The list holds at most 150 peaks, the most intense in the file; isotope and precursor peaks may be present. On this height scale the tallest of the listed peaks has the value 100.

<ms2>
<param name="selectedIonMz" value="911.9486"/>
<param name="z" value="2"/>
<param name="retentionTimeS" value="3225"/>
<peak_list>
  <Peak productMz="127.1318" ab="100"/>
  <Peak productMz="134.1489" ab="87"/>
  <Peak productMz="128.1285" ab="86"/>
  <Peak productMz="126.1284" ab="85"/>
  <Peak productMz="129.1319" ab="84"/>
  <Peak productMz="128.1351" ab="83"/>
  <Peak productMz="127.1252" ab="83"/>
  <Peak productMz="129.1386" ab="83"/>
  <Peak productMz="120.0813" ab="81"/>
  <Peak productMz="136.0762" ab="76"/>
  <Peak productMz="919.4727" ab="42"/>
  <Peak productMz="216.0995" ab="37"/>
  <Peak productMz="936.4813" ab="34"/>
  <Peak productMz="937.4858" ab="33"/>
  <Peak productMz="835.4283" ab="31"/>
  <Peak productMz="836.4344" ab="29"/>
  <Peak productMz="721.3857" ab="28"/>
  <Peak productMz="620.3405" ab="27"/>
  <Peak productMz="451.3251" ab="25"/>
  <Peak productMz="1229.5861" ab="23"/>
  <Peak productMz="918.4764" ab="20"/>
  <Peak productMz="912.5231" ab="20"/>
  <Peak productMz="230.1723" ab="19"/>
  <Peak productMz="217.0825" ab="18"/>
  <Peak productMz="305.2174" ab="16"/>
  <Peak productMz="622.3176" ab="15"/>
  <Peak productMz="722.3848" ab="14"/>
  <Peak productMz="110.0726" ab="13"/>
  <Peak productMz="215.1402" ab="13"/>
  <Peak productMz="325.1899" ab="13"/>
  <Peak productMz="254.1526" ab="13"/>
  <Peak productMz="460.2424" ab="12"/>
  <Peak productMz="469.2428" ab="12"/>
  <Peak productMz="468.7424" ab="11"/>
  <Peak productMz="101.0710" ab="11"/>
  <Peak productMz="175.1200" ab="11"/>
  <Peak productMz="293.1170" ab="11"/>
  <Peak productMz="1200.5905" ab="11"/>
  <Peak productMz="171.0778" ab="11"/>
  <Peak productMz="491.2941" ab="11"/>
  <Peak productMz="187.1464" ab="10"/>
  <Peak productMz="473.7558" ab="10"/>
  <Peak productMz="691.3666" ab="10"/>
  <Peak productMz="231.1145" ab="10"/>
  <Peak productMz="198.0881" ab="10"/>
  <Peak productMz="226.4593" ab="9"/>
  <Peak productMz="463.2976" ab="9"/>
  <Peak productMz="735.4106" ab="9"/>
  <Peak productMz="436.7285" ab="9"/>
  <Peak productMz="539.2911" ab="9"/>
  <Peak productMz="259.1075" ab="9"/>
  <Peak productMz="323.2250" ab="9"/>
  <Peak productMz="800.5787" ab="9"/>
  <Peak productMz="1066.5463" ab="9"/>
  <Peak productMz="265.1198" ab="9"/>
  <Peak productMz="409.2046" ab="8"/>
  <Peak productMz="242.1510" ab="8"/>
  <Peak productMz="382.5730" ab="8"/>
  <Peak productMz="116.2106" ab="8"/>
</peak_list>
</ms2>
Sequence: [+304.2071]-WETNTYEFTLQS
Estimated confidence: 0.90
PTMs: a TMTpro tag on the N-terminus
Formula: C77[13C]7H120N16[15N]2O27
Mass error: +4.4 ppm
Bonds covered: 5 of 11
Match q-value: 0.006
Organism: Mus musculus
Measured neutral mass: 1821.883 Da
Residues the ladder does not order: Y6-S12
Peaks accounted for: b1+ = 491.2941, b2+ = 620.3405, b3+ = 721.3857, b4+ = 835.4283, b5+ = 936.4813, y2-H2O+ = 216.0995, y2-NH3+ = 217.0825, b5-H2O+ = 918.4764, a1+ = 463.2976, int TL-CO = 187.1464, int TL = 215.1402, int LQ = 242.1510, int TY = 265.1198, imm(Q) = 101.0710, imm(F) = 120.0813, imm(Y) = 136.0762, whole tag = 305.2174, reporter ion = 126.1284, reporter ion = 127.1252, reporter ion = 127.1318, reporter ion = 128.1285, reporter ion = 128.1351, reporter ion = 129.1319, reporter ion = 129.1386, reporter ion = 134.1489, b3+ isotope = 722.3848, b4+ isotope = 836.4344, b5+ isotope = 937.4858

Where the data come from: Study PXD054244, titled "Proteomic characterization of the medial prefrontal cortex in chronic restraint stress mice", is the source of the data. Sample: Mus musculus. Sample details: material: medial prefrontal cortex. Proteolytic enzyme: trypsin. The mass spectrometer used for acquisition was Orbitrap Fusion Lumos.